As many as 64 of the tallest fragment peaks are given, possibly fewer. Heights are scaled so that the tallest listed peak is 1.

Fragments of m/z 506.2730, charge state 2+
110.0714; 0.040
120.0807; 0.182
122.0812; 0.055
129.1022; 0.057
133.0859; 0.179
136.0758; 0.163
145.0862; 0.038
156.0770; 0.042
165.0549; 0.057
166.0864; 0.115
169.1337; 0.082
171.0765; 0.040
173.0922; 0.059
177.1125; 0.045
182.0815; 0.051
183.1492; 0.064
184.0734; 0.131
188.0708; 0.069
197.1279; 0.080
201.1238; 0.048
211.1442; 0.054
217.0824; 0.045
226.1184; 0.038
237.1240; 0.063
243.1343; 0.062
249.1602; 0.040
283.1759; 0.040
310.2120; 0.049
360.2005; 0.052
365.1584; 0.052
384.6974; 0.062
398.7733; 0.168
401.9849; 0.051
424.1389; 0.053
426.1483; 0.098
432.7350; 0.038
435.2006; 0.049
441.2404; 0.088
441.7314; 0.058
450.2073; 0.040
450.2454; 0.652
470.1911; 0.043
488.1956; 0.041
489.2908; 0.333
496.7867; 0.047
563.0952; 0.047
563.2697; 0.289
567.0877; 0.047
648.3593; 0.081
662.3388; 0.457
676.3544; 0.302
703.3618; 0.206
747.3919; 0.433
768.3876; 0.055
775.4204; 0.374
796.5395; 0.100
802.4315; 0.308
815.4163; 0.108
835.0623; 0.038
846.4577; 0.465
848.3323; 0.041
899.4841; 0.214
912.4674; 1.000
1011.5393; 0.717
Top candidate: VPGRHDIAF
Match confidence: near certain, 99%
Modifications: none
Precursor error: +1.7 ppm
Bond coverage: 5 of 8
Measured neutral mass: 1010.531 Da
Order not shown by the fragments: G3-D6
Ion assignments:
m/z 110.0714: immonium H
m/z 120.0807: immonium F
m/z 166.0864: y1
m/z 169.1337: a2
m/z 197.1279: b2
m/z 237.1240: y2
m/z 563.2697: int PGRHD
m/z 662.3388: b6
m/z 676.3544: int PGRHDI
m/z 775.4204: b7
m/z 815.4163: y7
m/z 846.4577: b8
m/z 912.4674: y8
m/z 1011.5393: precursor
Likely interfering peptide: LPVDKAQEL/2 at m/z 506.79, with b2 211.1442, b3 310.2120, y6 703.3618, y7 802.4315, y8 899.4841

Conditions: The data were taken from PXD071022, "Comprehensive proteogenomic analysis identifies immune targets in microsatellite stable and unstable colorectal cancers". Species sampled: Homo sapiens. The peptides under study were measured in the absence of a protease digestion step. Mass spectrometer: Orbitrap Ascend.